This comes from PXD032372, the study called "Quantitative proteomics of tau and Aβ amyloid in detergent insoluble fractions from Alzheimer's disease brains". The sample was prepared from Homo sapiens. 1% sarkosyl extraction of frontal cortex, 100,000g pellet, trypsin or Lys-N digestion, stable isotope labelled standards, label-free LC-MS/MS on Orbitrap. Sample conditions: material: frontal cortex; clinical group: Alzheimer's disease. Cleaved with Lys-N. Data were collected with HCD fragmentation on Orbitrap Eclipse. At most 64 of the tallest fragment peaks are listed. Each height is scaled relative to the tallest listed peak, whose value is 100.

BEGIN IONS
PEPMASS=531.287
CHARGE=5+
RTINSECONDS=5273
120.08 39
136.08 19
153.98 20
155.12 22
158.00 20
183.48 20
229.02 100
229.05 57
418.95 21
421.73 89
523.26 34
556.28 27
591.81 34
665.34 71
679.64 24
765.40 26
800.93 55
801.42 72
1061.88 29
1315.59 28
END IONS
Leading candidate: KGRPTSTNPIASIFAWTRGLEHRG
Assignment confidence: 0.60
Runners-up: other, 0.40
Explained peaks: imm(F) at 120.08; b8(2+) at 421.73; y10(2+) at 591.81; y11(2+) at 665.34; y13(2+) at 765.40; y14(2+) at 800.93; y14(2+)+i at 801.42